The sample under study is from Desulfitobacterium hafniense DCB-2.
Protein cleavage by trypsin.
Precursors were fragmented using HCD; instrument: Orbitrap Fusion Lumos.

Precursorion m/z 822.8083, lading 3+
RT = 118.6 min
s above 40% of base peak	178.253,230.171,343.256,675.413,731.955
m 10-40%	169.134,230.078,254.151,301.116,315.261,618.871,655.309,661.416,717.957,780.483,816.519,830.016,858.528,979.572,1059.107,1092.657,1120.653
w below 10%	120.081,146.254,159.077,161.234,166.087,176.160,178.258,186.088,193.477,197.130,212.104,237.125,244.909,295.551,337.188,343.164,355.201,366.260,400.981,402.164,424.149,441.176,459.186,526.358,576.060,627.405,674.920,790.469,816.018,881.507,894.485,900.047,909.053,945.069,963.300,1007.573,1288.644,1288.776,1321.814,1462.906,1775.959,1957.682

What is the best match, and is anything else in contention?
1. [TMT6plex]-IPSSQRPALGILPVGTANDLAF - 0.99

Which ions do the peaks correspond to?
ion	m/z
b12++	731.96
b11++	675.41
b1+	343.26
intact tag	230.17
b10++	618.87
a1+	315.26
b13++	780.48
b14++	830.02
b19++	1059.11
int PV-CO	169.13
int PVG	254.15
b15++	858.53
int AND	301.12
int ND	230.08
int AN	186.09
b16-H2O++	900.05
y1+	166.09
b16++	909.05
int PV	197.13
int GT	159.08
immonium F	120.08
int TAND	402.16
int NDL	343.16
y2+	237.13
b12+	1462.91
int PVGT	355.20
b6-NH3+	881.51

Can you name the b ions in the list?
b1, b10, b11, b12, b13, b14, b15, b16 and b19.

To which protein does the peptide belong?
Diacylglycerol kinase catalytic region (Dhaf_2392, B8FTI7), residues 80 to 101.